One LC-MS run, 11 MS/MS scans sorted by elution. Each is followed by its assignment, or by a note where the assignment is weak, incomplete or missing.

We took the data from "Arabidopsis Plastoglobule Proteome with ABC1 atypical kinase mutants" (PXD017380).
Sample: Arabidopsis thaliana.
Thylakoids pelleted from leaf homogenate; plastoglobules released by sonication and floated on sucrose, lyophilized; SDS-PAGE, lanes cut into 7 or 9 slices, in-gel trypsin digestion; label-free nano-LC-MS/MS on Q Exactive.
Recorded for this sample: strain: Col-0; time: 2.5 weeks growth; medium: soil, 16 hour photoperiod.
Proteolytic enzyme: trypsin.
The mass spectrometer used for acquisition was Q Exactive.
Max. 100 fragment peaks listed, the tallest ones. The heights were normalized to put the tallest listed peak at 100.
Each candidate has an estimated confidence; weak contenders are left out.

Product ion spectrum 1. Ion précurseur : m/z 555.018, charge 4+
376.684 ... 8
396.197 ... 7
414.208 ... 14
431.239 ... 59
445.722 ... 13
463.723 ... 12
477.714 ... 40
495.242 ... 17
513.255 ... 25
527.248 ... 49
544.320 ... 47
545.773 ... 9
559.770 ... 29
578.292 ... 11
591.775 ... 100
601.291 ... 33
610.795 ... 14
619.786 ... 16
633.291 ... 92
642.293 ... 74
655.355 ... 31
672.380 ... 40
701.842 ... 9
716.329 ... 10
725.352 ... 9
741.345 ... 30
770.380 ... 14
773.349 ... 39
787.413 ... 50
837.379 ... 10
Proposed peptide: H[Carbamidomethyl]SGRPGGM[Oxidation]TVETFDQLQQR, probability 40%; or [Carbamidomethyl]-HSGRP[Oxidation]GGMTVETFDQLQQR, probability 20%; or [Carbamidomethyl]-HSGRPGGM[Oxidation]TVETFDQLQQR, probability 15%; or other, probability 25%
Measured neutral mass: 2216.043 Da
Identified fragments (top candidate): 414.21 [y3-NH3], 431.24 [y3], 477.71 [b9++], 495.24 [b4], 527.25 [b10++], 544.32 [y4], 591.78 [b11++], 633.29 [b12-H2O++], 642.29 [b12++], 655.36 [y5-NH3], 672.38 [y5], 770.38 [y6-NH3], 773.35 [b14++], 787.41 [y6], 837.38 [b15++]

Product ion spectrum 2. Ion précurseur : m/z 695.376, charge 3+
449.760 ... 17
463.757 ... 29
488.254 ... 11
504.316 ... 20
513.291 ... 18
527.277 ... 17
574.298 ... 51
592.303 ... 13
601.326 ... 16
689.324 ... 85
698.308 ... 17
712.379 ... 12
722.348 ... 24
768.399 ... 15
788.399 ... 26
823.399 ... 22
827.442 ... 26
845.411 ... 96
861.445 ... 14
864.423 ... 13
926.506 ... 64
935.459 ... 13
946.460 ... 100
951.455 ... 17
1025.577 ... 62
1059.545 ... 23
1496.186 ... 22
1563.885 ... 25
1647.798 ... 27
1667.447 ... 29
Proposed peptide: TLGQKQGGGVVITGVDGGGNAAK, probability 90%
Backbone bonds with an ion: 7 of 22; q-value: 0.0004; Measured neutral mass: 2083.106 Da; Residues the ladder does not order: T1-G9, G14-V15, G17-K23
Identified fragments: 463.76 [b10++], 513.29 [b11++], 574.30 [y7], 689.32 [y8], 827.44 [b9], 845.41 [y10], 926.51 [b10], 946.46 [y11], 1025.58 [b11], 1059.55 [y12]

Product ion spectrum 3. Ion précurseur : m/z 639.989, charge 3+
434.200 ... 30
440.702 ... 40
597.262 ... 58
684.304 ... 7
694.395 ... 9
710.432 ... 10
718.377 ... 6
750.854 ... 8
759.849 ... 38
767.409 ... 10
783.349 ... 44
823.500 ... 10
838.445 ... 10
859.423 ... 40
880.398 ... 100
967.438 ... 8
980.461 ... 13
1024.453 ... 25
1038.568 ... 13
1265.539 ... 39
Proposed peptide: TVAKPK[Formyl]GPSGSPWYGSDR, probability 65%; or TVAK[Formyl]PKGPSGSPWYGSDR, probability 15%; or TVAKPKGPS[Formyl]GSPWYGSDR, probability 10%
Measured neutral mass: 1916.945 Da
Identified fragments (top candidate): 434.20 [y4], 440.70 [y7++], 597.26 [y5], 710.43 [b7], 750.85 [y14-H2O++], 759.85 [y14++], 783.35 [y6], 859.42 [y16++], 880.40 [y7], 967.44 [y8], 1024.45 [y9], 1038.57 [b11], 1265.54 [y12]

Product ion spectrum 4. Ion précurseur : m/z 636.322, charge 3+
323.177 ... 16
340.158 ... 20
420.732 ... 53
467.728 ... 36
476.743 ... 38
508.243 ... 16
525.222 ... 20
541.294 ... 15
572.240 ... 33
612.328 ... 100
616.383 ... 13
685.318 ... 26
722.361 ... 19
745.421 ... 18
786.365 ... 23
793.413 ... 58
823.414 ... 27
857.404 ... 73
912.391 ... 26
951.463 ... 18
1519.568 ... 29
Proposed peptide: [Carbamidomethyl]-HKFAAPNQVATIYDM[Oxidation]K, probability 25%; or H[Carbamidomethyl]KFAAPNQVATIYDM[Oxidation]K, probability 25%; or HK[Carbamidomethyl]FAAPNQVATIYDM[Oxidation]K, probability 25%; or other, probability 25%
Measured neutral mass: 1905.944 Da
Identified fragments (top candidate): 323.18 [b2], 340.16 [internal-PNQ], 467.73 [b8-NH3++], 541.29 [b4], 572.24 [y4], 612.33 [b5], 685.32 [y5], 786.37 [y6], 823.41 [b7], 857.40 [y7], 951.46 [b8]

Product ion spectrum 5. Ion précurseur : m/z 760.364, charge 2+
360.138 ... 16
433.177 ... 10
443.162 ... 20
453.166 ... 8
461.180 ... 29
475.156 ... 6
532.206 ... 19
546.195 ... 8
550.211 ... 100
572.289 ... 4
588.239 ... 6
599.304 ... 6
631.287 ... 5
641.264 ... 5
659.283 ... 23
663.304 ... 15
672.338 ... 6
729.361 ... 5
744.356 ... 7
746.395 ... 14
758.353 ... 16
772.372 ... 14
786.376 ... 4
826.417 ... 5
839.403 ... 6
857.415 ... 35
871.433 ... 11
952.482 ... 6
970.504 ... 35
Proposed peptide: none found
Measured neutral mass: 1518.713 Da

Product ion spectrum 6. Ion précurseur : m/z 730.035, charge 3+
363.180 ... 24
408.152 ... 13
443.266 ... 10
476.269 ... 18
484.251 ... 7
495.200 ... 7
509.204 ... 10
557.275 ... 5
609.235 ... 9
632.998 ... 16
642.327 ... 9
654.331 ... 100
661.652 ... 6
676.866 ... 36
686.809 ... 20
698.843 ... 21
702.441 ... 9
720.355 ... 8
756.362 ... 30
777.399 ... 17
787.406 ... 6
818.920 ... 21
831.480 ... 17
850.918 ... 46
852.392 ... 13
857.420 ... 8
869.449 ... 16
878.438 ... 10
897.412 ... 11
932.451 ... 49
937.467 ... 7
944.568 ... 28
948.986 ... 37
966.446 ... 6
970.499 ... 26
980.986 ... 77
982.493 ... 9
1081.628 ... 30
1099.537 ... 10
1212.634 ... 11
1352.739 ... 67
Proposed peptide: INPYM[Oxidation]SNPC[Propionamide]HIELILSEK, probability 75%; or other, probability 25%
Measured neutral mass: 2187.083 Da
Identified fragments: 476.27 [y4], 609.24 [internal-PYM[Oxidation]SN], 676.87 [y11++], 702.44 [y6], 777.40 [y13++], 818.92 [y14-CH4SO++], 831.48 [y7], 850.92 [y14++], 932.45 [y15++], 944.57 [y8], 948.99 [y16-CH4SO++], 980.99 [y16++], 1081.63 [y9], 1352.74 [y11]

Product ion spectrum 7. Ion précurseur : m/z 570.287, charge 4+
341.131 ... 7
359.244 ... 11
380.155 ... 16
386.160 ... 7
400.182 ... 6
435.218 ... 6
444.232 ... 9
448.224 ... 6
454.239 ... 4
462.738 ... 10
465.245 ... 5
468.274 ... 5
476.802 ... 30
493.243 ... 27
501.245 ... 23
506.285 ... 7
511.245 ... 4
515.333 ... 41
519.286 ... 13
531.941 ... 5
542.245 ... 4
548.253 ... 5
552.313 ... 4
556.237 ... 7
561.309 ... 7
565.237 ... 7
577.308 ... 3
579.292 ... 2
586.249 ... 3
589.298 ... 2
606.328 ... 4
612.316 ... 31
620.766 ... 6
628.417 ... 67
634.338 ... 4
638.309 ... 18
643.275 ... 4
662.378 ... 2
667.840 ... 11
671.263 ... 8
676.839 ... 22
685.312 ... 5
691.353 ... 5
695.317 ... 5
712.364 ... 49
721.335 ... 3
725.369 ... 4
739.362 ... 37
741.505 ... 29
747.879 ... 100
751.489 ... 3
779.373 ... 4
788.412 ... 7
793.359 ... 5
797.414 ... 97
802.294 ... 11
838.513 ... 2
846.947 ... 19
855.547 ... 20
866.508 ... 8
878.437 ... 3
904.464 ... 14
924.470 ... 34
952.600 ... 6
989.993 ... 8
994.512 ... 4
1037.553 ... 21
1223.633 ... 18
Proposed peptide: DALGNDVVAAEWLK[Carbamidomethyl]THGPGDR, probability 70%; or other, probability 30%
Measured neutral mass: 2277.119 Da
Identified fragments: 400.18 [internal-LGND], 462.74 [y8++], 501.25 [y5], 519.29 [y9++], 531.94 [y14+++], 586.25 [b6], 612.32 [y10++], 638.31 [y6], 667.84 [y11-H2O++], 676.84 [y11++], 685.31 [b7], 712.36 [y12++], 721.34 [y7-H2O], 739.36 [y7], 747.88 [y13++], 788.41 [y14-H2O++], 797.41 [y14++], 846.95 [y15++], 904.46 [y16++], 924.47 [y8], 989.99 [y18++], 1037.55 [y9], 1223.63 [y10]

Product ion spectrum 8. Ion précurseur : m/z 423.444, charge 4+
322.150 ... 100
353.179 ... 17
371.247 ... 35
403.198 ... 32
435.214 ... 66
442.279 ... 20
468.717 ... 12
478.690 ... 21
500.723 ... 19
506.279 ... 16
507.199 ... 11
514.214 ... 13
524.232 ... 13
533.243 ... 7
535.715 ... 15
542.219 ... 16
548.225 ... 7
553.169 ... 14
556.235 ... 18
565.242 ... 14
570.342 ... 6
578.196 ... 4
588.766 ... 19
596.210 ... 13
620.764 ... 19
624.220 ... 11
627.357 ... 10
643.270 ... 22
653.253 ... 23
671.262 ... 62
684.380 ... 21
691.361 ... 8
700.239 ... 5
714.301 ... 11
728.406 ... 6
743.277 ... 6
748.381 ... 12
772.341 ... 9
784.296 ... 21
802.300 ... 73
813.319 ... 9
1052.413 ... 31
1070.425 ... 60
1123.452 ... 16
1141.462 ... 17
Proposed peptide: EQIFEMPTGGAAIM[Oxidation]R and an aluminium ion in place of three protons (+23.958 Da), position not fixed by the fragments, probability 40%; or other, probability 60%
Measured neutral mass: 1689.747 Da
Identified fragments: 322.15 [y2], 353.18 [y13++++], 403.20 [internal-AAIM[Oxidation]], 442.28 [y4-CH4SO], 506.28 [y4], 542.22 [b4], 627.36 [y7-CH4SO], 643.27 [a5], 653.25 [b5-H2O], 671.26 [b5], 691.36 [y7], 728.41 [y8-CH4SO], 784.30 [b6-H2O], 802.30 [b6]

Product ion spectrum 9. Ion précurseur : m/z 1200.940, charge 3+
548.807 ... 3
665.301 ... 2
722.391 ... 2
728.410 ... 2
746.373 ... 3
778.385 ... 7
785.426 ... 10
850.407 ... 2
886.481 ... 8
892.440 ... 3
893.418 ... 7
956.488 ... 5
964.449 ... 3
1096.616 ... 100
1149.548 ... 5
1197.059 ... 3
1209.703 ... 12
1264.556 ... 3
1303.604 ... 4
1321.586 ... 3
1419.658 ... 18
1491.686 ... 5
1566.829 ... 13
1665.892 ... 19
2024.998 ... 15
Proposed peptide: HAGDLGNIN[Deamidated]ANADGVAETTIVDNQIPLTGPNSVVGR, probability 85%; or other, probability 15%
Backbone bonds with an ion: 15 of 35; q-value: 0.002; Species: Arabidopsis thaliana; Measured neutral mass: 3599.798 Da; Residues the ladder does not order: H1-N7, N11-A12, V15-A16, E17-I20, D22-Q24, P26-L27, P30-R36
Identified fragments: 548.81 [y11++], 665.30 [b7], 728.41 [y7], 778.39 [b8], 785.43 [y8], 886.48 [y9], 893.42 [b9], 964.45 [b10], 1096.62 [y11], 1149.55 [b12], 1209.70 [y12], 1264.56 [b13], 1321.59 [b14], 1491.69 [b16], 1566.83 [y15], 1665.89 [y16]

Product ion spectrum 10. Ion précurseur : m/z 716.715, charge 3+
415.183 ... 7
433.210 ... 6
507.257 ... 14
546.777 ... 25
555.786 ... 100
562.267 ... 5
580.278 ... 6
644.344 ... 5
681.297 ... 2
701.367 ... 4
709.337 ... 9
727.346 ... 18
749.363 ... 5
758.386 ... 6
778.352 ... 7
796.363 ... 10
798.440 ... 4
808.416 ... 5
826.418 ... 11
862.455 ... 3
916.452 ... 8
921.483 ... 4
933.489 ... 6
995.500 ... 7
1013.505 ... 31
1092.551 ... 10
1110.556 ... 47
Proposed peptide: LVPYATFFVPPGTGGGGGGTPAK, probability 90%
Backbone bonds with an ion: 6 of 22; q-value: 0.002; Measured neutral mass: 2147.123 Da; Residues the ladder does not order: L1-V9, G12-T13, G16-K23
Identified fragments: 433.21 [internal-PYAT], 507.26 [y13++], 546.78 [y14-H2O++], 555.79 [y14++], 580.28 [internal-PYATF], 644.34 [y8], 701.37 [y9], 727.35 [internal-PYATFF], 758.39 [y10], 916.45 [y12], 921.48 [b8-H2O], 995.50 [y13-H2O], 1013.51 [y13], 1092.55 [y14-H2O], 1110.56 [y14]

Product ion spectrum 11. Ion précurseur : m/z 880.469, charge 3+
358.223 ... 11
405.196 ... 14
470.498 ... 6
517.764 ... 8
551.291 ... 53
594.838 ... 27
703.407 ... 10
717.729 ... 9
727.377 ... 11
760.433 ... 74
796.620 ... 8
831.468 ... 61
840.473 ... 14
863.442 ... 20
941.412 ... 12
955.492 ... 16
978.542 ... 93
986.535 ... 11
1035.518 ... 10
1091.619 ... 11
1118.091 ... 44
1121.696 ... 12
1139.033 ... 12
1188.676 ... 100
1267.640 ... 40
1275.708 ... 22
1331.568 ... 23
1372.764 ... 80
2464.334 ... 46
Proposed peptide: VGFTPPQLDPNTPSPIFAGSTGGLLR, probability 90%
Backbone bonds with an ion: 12 of 25; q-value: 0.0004; Measured neutral mass: 2638.385 Da; Residues the ladder does not order: V1-T4, P5-Q7, P10-T12, S20-R26
Identified fragments: 594.84 [y12++], 703.41 [y7], 727.38 [b7], 760.43 [y8], 831.47 [y9], 840.47 [b8], 955.49 [b9], 978.54 [y10], 1035.52 [b10-NH3], 1091.62 [y11], 1118.09 [y22++], 1188.68 [y12], 1267.64 [b12], 1275.71 [y13], 1372.76 [y14]